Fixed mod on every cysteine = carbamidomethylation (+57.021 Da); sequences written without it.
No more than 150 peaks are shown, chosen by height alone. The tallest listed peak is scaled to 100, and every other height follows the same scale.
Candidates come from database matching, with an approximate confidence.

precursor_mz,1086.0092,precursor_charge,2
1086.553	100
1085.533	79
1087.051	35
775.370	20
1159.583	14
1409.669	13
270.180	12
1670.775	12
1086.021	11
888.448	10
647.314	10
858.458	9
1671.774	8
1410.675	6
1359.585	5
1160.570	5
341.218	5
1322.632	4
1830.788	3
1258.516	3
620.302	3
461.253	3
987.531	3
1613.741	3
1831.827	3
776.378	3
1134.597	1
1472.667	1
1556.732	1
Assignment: GLVACGGFSYGDVLGAGEGWAK
P(correct): 0.99
Molecular formula: C97H143N25O30S | Bond coverage: 13 of 21 | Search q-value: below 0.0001
Annotated peaks: [(270.18, "b3"), (341.22, "b4"), (461.25, "y4"), (647.31, "y6"), (775.37, "y8"), (776.38, "y8 isotope"), (888.45, "y9"), (987.53, "y10"), (1159.58, "y12"), (1322.63, "y13"), (1409.67, "y14"), (1410.68, "y14 isotope"), (1556.73, "y15"), (1613.74, "y16"), (1670.78, "y17"), (1671.77, "y17 isotope"), (1830.79, "y18")]

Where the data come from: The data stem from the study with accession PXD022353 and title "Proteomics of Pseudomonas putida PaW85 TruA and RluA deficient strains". Sampled organism(s): Pseudomonas putida KT2440. Recorded for this sample: strain: PaW85 (KT2440 isogenic); material: whole cells; genotype: wild type; medium: M9 glucose + casamino acids; time: mid-log phase. Peptides were generated by digestion with trypsin. Measurements were performed with LTQ Orbitrap XL as the instrument.